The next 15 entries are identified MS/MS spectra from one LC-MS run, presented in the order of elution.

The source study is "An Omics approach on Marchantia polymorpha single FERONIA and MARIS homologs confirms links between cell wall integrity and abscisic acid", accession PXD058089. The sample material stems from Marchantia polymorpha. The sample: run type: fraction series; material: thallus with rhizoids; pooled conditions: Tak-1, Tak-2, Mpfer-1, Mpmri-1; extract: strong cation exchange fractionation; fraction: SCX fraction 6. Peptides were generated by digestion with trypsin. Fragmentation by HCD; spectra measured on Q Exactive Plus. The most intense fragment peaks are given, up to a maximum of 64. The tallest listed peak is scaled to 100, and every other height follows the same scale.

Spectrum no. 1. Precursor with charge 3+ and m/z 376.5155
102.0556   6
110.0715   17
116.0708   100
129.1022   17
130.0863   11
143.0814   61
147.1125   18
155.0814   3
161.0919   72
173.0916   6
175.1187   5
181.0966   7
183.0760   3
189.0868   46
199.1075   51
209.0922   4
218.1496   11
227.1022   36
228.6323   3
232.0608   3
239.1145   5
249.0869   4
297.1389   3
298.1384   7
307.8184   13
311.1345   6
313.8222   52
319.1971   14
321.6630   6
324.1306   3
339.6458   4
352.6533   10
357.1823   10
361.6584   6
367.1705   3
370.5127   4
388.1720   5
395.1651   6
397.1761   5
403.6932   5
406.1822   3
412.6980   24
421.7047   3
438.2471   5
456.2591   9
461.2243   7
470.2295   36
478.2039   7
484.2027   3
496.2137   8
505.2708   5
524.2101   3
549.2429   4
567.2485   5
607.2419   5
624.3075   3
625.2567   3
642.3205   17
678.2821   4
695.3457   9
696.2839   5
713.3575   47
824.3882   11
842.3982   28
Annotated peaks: {"161.0919": "a2", "313.8222": "y9 3+", "199.1075": "internal TP", "713.3575": "y7", "189.0868": "b2", "470.2295": "y9 2+", "227.1022": "internal PE", "842.3982": "y8", "412.6980": "y8-H2O 2+", "147.1125": "y1", "110.0715": "imm. H", "642.3205": "y6", "129.1022": "y1-H2O", "319.1971": "y3", "130.0863": "y1-NH3", "218.1496": "y2", "824.3882": "y8-H2O", "357.1823": "y7 2+", "456.2591": "y4", "695.3457": "y7-H2O", "298.1384": "internal PEA", "181.0966": "internal TP-H2O", "461.2243": "y9-H2O 2+", "173.0916": "internal TA", "321.6630": "y6 2+", "102.0556": "imm. E", "395.1651": "internal AGEH", "438.2471": "y4-H2O", "239.1145": "internal HT", "370.5127": "p-H2O 3+", "209.0922": "internal PE-H2O", "484.2027": "internal PEAGE", "228.6323": "y4 2+", "324.1306": "internal GEH", "624.3075": "y6-H2O", "421.7047": "y8 2+", "155.0814": "internal TA-H2O"}
Best hit: STPEAGEHTAK, 99%
Molecular formula: C46H74N14O19
Matched intensity: 68%
Bonds covered: 8 of 10

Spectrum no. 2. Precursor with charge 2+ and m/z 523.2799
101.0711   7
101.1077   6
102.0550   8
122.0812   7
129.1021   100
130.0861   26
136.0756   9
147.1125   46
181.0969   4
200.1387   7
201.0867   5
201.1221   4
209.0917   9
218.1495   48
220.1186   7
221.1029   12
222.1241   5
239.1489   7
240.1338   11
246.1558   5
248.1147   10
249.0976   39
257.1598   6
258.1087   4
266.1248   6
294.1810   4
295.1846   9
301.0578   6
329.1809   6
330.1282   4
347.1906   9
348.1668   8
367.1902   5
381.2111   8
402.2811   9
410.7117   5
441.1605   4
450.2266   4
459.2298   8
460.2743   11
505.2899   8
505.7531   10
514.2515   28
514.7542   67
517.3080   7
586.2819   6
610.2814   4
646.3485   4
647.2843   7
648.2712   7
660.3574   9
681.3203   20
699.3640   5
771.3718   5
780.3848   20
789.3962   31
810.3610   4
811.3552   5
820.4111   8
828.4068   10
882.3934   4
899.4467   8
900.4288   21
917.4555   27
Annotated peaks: {"129.1021": "y1-H2O", "218.1495": "y2", "147.1125": "y1", "789.3962": "y7", "917.4555": "y8", "130.0861": "y1-NH3", "900.4288": "y8-NH3", "240.1338": "b2-NH3", "460.2743": "y4", "828.4068": "b7", "347.1906": "y3", "660.3574": "y6", "459.2298": "y8 2+", "899.4467": "b8", "102.0550": "imm. E", "220.1186": "b4-H2O 2+", "239.1489": "b2-H2O", "101.0711": "imm. Q", "200.1387": "y2-H2O", "586.2819": "b5", "257.1598": "b2", "329.1809": "y3-H2O", "101.1077": "a1", "699.3640": "b6", "330.1282": "internal EAE", "201.1221": "y2-NH3", "450.2266": "b8 2+"}
Best hit: KQEAEIEAK, 99%
Molecular formula: C44H76N12O17
Matched intensity: 54%
Bonds covered: 7 of 8

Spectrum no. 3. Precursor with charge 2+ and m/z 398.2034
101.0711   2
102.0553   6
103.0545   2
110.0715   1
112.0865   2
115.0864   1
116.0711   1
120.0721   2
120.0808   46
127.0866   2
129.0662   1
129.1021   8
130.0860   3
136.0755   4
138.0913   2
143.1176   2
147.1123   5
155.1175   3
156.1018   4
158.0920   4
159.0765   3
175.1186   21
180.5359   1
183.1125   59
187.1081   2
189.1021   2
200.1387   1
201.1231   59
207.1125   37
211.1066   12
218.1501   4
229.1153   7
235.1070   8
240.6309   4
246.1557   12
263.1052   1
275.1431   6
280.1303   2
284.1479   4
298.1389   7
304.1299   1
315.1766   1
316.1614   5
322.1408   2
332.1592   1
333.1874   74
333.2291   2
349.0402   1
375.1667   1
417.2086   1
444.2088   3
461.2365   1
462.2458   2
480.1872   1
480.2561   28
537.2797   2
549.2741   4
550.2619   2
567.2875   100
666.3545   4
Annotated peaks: {"567.2875": "y5", "333.1874": "y3", "201.1231": "a2", "120.0808": "imm. F", "207.1125": "internal SF-CO", "480.2561": "y4", "175.1186": "y1", "211.1066": "b2-H2O", "246.1557": "y2", "235.1070": "internal SF", "229.1153": "b2", "298.1389": "b3-H2O", "275.1431": "y5-H2O 2+", "102.0553": "a1", "316.1614": "y3-NH3", "158.0920": "y1-NH3", "549.2741": "y5-H2O", "240.6309": "y4 2+", "666.3545": "y6", "284.1479": "y5 2+", "159.0765": "internal SA", "550.2619": "y5-NH3", "462.2458": "y4-H2O", "322.1408": "internal SFS", "112.0865": "imm. R-NH3", "187.1081": "internal VS", "304.1299": "internal SFS-H2O", "315.1766": "y3-H2O"}
Best hit: EVSFSAR, 99%
Molecular formula: C34H54N10O12
Matched intensity: 78%
Bonds covered: 6 of 6

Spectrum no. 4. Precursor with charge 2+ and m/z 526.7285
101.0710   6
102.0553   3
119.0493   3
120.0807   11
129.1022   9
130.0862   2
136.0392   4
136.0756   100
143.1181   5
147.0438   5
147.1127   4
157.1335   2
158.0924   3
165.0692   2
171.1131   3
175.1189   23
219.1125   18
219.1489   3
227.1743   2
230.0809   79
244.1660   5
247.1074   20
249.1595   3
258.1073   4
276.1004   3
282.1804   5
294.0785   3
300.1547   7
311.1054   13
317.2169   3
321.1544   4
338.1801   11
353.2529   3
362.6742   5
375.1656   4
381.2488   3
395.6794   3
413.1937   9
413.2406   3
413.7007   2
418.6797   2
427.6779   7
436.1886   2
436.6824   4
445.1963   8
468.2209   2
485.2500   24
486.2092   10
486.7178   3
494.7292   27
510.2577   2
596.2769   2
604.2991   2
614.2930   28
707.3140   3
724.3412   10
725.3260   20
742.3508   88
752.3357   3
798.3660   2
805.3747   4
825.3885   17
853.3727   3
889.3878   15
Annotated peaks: {"136.0756": "imm. Y", "742.3508": "y5", "614.2930": "y4", "494.7292": "p-CH4SO 2+", "485.2500": "y3", "175.1189": "y1", "247.1074": "b2-CH4SO", "725.3260": "y5-NH3", "825.3885": "y6-CH4SO", "889.3878": "y6", "311.1054": "b2", "120.0807": "imm. F", "338.1801": "y2", "724.3412": "y5-H2O", "445.1963": "y6 2+", "101.0710": "imm. Q", "362.6742": "y5-H2O 2+", "321.1544": "y2-NH3", "375.1656": "b3-CH4SO", "258.1073": "internal QE", "436.6824": "y6-NH3 2+", "158.0924": "y1-NH3", "276.1004": "internal M(ox)Q", "102.0553": "imm. E", "468.2209": "y3-NH3", "596.2769": "y4-H2O", "436.1886": "y6-H2O 2+"}
Best hit: YM(ox)QEFYR, 99%
Molecular formula: C48H65N11O14S
Matched intensity: 67%
Bonds covered: 6 of 6
Protein's organism: Marchantia polymorpha

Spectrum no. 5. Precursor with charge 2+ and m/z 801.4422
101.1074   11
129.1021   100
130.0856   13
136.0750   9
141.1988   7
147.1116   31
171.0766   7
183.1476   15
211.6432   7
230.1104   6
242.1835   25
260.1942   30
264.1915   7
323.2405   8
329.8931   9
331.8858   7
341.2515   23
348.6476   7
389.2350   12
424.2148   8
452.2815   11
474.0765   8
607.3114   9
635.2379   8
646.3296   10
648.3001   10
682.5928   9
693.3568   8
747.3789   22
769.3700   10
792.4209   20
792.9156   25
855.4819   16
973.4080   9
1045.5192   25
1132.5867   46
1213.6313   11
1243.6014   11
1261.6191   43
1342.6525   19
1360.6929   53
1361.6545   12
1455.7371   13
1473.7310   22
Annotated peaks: {"129.1021": "y1-H2O", "1360.6929": "y12", "1132.5867": "y10", "1261.6191": "y11", "147.1116": "y1", "260.1942": "y2", "242.1835": "b2", "792.9156": "p-NH3 2+", "341.2515": "b3", "747.3789": "y6", "792.4209": "p-H2O 2+", "855.4819": "b8", "130.0856": "y1-NH3", "1455.7371": "b13", "389.2350": "y3", "1243.6014": "y11-H2O", "1213.6313": "b11", "452.2815": "b4-H2O", "101.1074": "a1", "646.3296": "y5", "607.3114": "b11 2+", "323.2405": "b3-H2O", "230.1104": "internal TQ"}
Best hit: KLVESGQLTQEEIK, 99%
Molecular formula: C69H120N18O25
Matched intensity: 71%
Bonds covered: 8 of 13
Protein's organism: Marchantia polymorpha

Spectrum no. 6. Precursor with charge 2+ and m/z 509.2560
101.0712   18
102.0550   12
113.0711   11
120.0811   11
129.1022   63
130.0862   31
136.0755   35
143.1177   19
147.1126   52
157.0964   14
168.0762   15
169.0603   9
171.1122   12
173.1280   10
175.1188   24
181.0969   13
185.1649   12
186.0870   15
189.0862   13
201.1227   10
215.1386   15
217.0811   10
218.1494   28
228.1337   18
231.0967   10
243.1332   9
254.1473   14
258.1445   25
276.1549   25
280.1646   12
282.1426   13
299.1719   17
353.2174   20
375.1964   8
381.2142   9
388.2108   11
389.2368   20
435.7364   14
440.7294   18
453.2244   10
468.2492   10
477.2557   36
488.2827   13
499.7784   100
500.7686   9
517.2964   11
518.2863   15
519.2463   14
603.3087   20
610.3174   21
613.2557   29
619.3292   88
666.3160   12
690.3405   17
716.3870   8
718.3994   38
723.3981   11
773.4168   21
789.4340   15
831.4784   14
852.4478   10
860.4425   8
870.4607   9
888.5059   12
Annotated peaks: {"477.2557": "p-CH4SO 2+", "175.1188": "y1", "773.4168": "y7", "603.3087": "y5", "435.7364": "y8 2+", "181.0969": "b2-CH4SO", "488.2827": "y4", "102.0550": "imm. E", "852.4478": "y8-H2O", "870.4607": "y8", "375.1964": "y3", "716.3870": "y6"}
Best hit: M(ox)PGIDLAER, 90%
Molecular formula: C42H72N12O15S
Matched intensity: 15%
Bonds covered: 7 of 8
Protein's organism: Marchantia polymorpha

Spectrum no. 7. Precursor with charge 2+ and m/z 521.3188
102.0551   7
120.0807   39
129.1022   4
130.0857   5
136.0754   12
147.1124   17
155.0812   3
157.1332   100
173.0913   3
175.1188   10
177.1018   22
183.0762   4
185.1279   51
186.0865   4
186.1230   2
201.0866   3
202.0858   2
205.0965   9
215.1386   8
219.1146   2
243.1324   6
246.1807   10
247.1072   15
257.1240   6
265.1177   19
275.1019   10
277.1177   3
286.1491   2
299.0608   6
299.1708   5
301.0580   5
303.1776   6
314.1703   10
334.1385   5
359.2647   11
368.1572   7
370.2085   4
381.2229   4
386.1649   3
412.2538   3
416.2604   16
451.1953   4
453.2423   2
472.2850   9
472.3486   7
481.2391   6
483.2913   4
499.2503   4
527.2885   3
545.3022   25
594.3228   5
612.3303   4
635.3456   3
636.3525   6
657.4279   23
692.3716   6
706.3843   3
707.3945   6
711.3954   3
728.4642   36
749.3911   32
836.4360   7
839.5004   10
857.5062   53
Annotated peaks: {"157.1332": "a2", "857.5062": "y8", "185.1279": "b2", "728.4642": "y7", "657.4279": "y6", "147.1124": "y1", "359.2647": "y3", "246.1807": "y2", "314.1703": "b3", "839.5004": "y8-H2O", "215.1386": "internal LE-CO", "472.3486": "y4", "102.0551": "imm. E", "243.1324": "internal LE", "257.1240": "internal AGQ", "299.1708": "internal GQI", "130.0857": "y1-NH3", "186.0865": "internal GQ", "370.2085": "internal AGQI", "129.1022": "y1-H2O", "183.0762": "internal EA-H2O", "201.0866": "internal EA", "412.2538": "internal GQIL", "173.0913": "internal EA-CO", "386.1649": "internal EAGQ"}
Best hit: ALEAGQILVK, 99%
Molecular formula: C47H84N12O14
Matched intensity: 54%
Bonds covered: 7 of 9
Protein's organism: Marchantia polymorpha
Probable second peptide in the scan: EYGFELQR/2 at m/z 521.25, with y1 175.1188, y2 303.1776, y3 416.2604, y4 545.3022, y5 692.3716, y6 749.3911

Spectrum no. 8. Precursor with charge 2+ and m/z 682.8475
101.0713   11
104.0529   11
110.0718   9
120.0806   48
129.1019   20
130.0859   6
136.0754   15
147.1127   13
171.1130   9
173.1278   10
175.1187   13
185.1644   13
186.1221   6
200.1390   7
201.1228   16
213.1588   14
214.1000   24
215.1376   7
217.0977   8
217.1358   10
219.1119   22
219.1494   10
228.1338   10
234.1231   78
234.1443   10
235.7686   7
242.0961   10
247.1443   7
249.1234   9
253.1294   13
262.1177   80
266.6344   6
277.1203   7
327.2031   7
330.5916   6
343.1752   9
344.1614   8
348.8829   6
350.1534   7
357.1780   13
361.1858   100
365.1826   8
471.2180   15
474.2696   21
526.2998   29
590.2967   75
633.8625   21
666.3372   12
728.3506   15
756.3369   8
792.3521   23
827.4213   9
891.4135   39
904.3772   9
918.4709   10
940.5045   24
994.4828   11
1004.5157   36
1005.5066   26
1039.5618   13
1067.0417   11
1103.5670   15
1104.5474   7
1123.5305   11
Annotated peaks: {"361.1858": "b3", "262.1177": "b2", "234.1231": "a2", "590.2967": "y5", "120.0806": "imm. F", "891.4135": "y8", "1004.5157": "y9", "526.2998": "y5-CH4SO", "940.5045": "y9-CH4SO", "792.3521": "y7", "474.2696": "b4", "129.1019": "y1-H2O", "201.1228": "y2-NH3", "728.3506": "y7-CH4SO", "1103.5670": "y10", "213.1588": "internal VI", "147.1127": "y1", "185.1644": "internal VI-CO", "101.0713": "imm. Q", "104.0529": "imm. M", "219.1494": "internal FV-CO", "343.1752": "b3-H2O", "827.4213": "y8-CH4SO", "344.1614": "b3-NH3", "365.1826": "y3", "200.1390": "y2-H2O", "247.1443": "internal FV", "130.0859": "y1-NH3"}
Best hit: NFVIVSDPQM(ox)AK, 99%
Molecular formula: C60H97N15O19S
Matched intensity: 65%
Bonds covered: 7 of 11
Protein's organism: Marchantia polymorpha

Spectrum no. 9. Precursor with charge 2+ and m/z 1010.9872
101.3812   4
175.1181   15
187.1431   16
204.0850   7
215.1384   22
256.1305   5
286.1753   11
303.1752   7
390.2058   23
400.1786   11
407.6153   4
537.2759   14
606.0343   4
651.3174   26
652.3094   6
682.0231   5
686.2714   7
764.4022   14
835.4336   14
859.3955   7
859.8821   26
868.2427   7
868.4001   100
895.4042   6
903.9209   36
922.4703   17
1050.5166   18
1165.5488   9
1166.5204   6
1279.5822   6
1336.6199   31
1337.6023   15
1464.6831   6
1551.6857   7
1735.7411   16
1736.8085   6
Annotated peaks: {"868.4001": "y16 2+", "903.9209": "y17 2+", "1336.6199": "y12", "651.3174": "y5", "859.8821": "y16-NH3 2+", "390.2058": "y3", "215.1384": "b2", "1050.5166": "y9", "922.4703": "y8", "187.1431": "a2", "175.1181": "y1", "835.4336": "y7", "764.4022": "y6", "537.2759": "y4", "286.1753": "b3", "400.1786": "internal PSSQ", "1165.5488": "y10", "859.3955": "y16-H2O 2+", "303.1752": "y2", "1551.6857": "y14", "1279.5822": "y11", "1464.6831": "y13", "895.4042": "y17-NH3 2+", "256.1305": "internal APS"}
Best hit: TLAPSSQGNDQSALNFSQR, 99%
Molecular formula: C83H133N27O32
Matched intensity: 84%
Bonds covered: 16 of 18

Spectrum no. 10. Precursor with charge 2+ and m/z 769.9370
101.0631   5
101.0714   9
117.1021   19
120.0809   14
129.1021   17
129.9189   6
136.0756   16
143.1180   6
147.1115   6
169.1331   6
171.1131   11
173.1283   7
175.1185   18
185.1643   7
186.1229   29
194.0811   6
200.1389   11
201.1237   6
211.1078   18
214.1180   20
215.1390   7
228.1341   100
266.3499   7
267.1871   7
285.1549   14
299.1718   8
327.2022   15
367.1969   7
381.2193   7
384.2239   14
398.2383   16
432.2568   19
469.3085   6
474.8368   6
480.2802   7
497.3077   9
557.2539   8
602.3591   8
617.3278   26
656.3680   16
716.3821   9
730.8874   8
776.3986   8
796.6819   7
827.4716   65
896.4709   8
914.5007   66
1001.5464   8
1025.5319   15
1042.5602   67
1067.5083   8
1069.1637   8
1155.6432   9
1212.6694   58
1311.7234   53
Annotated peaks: {"228.1341": "b2", "1042.5602": "y10", "914.5007": "y9", "827.4716": "y8", "1212.6694": "y12", "1311.7234": "y13", "432.2568": "y4", "175.1185": "y1", "211.1078": "b2-NH3", "656.3680": "y13 2+", "398.2383": "internal QVGI", "327.2022": "b3", "1025.5319": "y10-NH3", "384.2239": "b4", "285.1549": "internal QVG", "200.1389": "a2", "171.1131": "internal GI", "101.0714": "imm. Q", "497.3077": "b5", "1155.6432": "y11", "602.3591": "y6", "299.1718": "internal GIQ", "173.1283": "internal IS-CO", "367.1969": "b4-NH3", "480.2802": "b5-NH3", "469.3085": "a5", "143.1180": "internal GI-CO", "201.1237": "internal IS"}
Best hit: VQVGIQSPQGISAVR, 99%
Molecular formula: C66H115N21O21
Matched intensity: 70%
Bonds covered: 9 of 14

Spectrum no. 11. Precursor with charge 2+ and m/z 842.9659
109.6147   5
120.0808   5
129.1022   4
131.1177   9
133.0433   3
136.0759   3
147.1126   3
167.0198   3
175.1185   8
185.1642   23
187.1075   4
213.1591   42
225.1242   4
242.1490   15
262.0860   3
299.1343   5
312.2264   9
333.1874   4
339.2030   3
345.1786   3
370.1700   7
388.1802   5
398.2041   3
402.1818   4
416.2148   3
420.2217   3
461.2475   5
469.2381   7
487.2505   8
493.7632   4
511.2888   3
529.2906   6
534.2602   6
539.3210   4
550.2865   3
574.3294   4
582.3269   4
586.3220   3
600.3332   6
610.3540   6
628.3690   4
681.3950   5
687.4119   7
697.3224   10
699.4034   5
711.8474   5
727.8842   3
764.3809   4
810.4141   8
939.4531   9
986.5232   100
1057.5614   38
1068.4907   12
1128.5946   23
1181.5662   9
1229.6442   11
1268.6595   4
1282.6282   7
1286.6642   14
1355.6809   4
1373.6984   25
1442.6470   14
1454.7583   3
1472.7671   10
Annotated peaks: {"986.5232": "y9", "213.1591": "b2", "1057.5614": "y10", "1373.6984": "y14", "185.1642": "a2", "1128.5946": "y11", "242.1490": "internal LQ", "1286.6642": "y13", "1229.6442": "y12", "1472.7671": "y15", "312.2264": "b3", "175.1185": "y1", "687.4119": "y6", "610.3540": "b7-H2O", "461.2475": "y4", "681.3950": "b8-H2O", "699.4034": "b8", "493.7632": "y9 2+", "333.1874": "y3", "1355.6809": "y14-H2O", "574.3294": "y5", "187.1075": "internal VS", "1268.6595": "y13-H2O", "539.3210": "b6-H2O", "628.3690": "b7", "345.1786": "internal VSGT", "1454.7583": "y15-H2O", "727.8842": "y15-H2O 2+"}
Best hit: VIVSGTAAPSDILQASR, 99%
Molecular formula: C72H125N21O25
Matched intensity: 66%
Bonds covered: 12 of 16
Protein's organism: Marchantia polymorpha

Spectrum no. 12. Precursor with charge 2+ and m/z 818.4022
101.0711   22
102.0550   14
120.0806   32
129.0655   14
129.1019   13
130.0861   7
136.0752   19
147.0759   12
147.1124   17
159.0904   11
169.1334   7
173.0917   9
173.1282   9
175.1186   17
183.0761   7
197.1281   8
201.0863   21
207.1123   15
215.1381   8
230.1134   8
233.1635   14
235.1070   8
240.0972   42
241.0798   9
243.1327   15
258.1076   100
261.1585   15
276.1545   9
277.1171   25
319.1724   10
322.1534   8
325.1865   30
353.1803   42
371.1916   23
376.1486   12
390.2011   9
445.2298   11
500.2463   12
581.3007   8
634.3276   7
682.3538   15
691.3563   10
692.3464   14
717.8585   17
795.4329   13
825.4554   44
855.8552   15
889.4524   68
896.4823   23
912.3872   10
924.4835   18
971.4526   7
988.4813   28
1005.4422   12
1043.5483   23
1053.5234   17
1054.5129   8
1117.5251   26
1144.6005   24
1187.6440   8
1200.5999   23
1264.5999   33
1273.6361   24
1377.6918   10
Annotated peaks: {"120.0806": "imm. F", "1144.6005": "y10", "1273.6361": "y11", "896.4823": "y8", "1043.5483": "y9", "101.0711": "imm. Q", "136.0752": "imm. Y", "175.1186": "y1", "682.3538": "y6", "207.1123": "a2", "102.0550": "imm. E", "692.3464": "y12-H2O 2+", "795.4329": "y7", "319.1724": "y3", "235.1070": "b2", "581.3007": "y5"}
Best hit: AYQETFTLTYVSGR, 99%
Molecular formula: C74H110N18O24
Matched intensity: 24%
Bonds covered: 10 of 13
Protein's organism: Marchantia polymorpha

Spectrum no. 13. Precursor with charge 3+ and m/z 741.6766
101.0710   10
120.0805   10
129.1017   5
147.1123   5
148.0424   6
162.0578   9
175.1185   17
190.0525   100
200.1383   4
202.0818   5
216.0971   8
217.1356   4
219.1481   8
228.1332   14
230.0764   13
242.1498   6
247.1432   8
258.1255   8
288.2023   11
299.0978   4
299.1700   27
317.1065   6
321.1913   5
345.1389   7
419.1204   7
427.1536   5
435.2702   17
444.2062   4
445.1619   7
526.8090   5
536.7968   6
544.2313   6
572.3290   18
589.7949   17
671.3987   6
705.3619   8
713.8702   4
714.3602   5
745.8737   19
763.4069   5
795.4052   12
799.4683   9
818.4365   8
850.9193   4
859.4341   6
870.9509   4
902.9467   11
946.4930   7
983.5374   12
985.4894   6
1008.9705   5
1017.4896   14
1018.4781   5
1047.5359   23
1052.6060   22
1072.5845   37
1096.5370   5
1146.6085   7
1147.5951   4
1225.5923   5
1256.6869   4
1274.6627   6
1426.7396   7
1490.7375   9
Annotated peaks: {"190.0525": "b1", "1047.5359": "y8", "745.8737": "y12 2+", "572.3290": "y4", "435.2702": "y3", "175.1185": "y1", "228.1332": "internal QV", "1017.4896": "y17 2+", "230.0764": "internal ND", "983.5374": "y8-CH4SO", "795.4052": "y13 2+", "288.2023": "y2", "902.9467": "y15 2+", "120.0805": "imm. F", "101.0710": "imm. Q", "162.0578": "a1", "1490.7375": "y12", "216.0971": "internal SQ", "818.4365": "y6", "419.1204": "b3", "345.1389": "internal SEQ", "1146.6085": "y9", "1426.7396": "y12-CH4SO", "946.4930": "y7", "985.4894": "y17-CH4SO 2+", "671.3987": "y5", "859.4341": "y14 2+", "317.1065": "internal NDS", "1274.6627": "y10", "202.0818": "internal ND-CO", "763.4069": "y13-CH4SO 2+", "1008.9705": "y17-NH3 2+", "850.9193": "y14-NH3 2+", "713.8702": "y12-CH4SO 2+", "299.0978": "internal NDS-H2O", "870.9509": "y15-CH4SO 2+", "200.1383": "internal QV-CO", "444.2062": "internal QVSE"}
Best hit: (ac)-M(ox)NDSQVSEQVTQM(ox)VHFIR, 99%
Molecular formula: C92H147N27O33S2
Matched intensity: 66%
Bonds covered: 15 of 17

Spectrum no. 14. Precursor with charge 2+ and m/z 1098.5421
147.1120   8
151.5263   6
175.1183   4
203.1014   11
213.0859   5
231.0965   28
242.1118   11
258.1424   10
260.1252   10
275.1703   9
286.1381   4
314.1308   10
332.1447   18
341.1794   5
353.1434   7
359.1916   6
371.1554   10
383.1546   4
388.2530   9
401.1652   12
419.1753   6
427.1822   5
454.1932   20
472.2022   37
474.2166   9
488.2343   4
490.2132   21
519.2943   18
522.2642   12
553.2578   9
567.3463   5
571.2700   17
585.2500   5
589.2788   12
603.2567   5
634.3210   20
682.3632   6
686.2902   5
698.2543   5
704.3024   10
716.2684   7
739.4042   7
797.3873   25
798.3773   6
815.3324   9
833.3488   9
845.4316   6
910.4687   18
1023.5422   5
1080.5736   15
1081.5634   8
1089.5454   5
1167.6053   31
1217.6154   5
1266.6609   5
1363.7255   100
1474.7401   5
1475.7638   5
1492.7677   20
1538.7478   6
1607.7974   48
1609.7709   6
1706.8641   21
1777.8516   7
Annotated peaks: {"1363.7255": "y12", "1607.7974": "y14", "472.2022": "b5-H2O", "1167.6053": "y10", "231.0965": "b2", "797.3873": "y6", "490.2132": "b5", "1706.8641": "y15", "634.3210": "y5", "1492.7677": "y13", "519.2943": "y4", "332.1447": "b3", "910.4687": "y7", "571.2700": "b6-H2O", "1080.5736": "y9", "589.2788": "b6", "401.1652": "b4-H2O", "203.1014": "a2", "242.1118": "internal TSA-H2O", "258.1424": "y2-NH3", "704.3024": "b7", "260.1252": "internal TSA", "314.1308": "b3-H2O", "833.3488": "b8", "815.3324": "b8-H2O", "388.2530": "y3", "275.1703": "y2", "147.1120": "y1", "359.1916": "internal TSAV", "419.1753": "b4", "682.3632": "y12 2+", "567.3463": "internal PVSGLL", "1023.5422": "y8", "213.0859": "b2-H2O", "686.2902": "b7-H2O", "341.1794": "internal PVSG", "1266.6609": "y11", "286.1381": "internal AVD"}
Best hit: TETSAVDEPVSGLLYDMLQK, 99%
Molecular formula: C95H154N22O35S
Matched intensity: 78%
Bonds covered: 18 of 19

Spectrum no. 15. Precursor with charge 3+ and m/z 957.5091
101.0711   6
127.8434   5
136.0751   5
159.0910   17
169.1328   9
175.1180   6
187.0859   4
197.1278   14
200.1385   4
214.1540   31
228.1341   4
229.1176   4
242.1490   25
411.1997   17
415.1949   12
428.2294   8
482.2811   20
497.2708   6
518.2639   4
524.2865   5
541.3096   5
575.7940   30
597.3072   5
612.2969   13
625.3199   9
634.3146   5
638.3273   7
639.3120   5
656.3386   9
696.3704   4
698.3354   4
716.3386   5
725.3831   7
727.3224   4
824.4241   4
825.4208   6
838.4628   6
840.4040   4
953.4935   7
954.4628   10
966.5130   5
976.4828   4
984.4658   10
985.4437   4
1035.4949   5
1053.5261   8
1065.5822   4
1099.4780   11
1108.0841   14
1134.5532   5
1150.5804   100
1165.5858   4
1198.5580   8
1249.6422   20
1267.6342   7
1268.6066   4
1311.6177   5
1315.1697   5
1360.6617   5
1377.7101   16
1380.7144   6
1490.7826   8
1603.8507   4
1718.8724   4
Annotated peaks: {"1150.5804": "y10", "214.1540": "a2", "575.7940": "y10 2+", "242.1490": "b2", "1249.6422": "y11", "482.2811": "y4", "411.1997": "b3-NH3", "159.0910": "imm. W", "1377.7101": "y12", "1108.0841": "y20 2+", "197.1278": "internal VP", "612.2969": "internal PATQVD", "415.1949": "internal WLD", "954.4628": "y8", "169.1328": "internal VP-CO", "656.3386": "b5", "625.3199": "y11 2+", "428.2294": "b3", "1053.5261": "b9", "1490.7826": "y13", "638.3273": "b5-H2O", "1267.6342": "b11", "1380.7144": "b12", "175.1180": "y1", "101.0711": "a1", "825.4208": "y7", "497.2708": "internal PATQV", "597.3072": "y5", "639.3120": "b5-NH3", "1315.1697": "y23 2+", "541.3096": "b4", "1360.6617": "y12-NH3", "524.2865": "b4-NH3", "518.2639": "y9-H2O 2+", "824.4241": "b7", "1718.8724": "y15", "200.1385": "internal QV-CO", "696.3704": "y6", "229.1176": "internal LD", "1165.5858": "y21 2+", "228.1341": "internal QV", "1603.8507": "y14"}
Best hit: QIWLDPATQVDLIQVPVEEVDGLHR, 99%
Molecular formula: C129H204N34O40
Matched intensity: 80%
Bonds covered: 18 of 24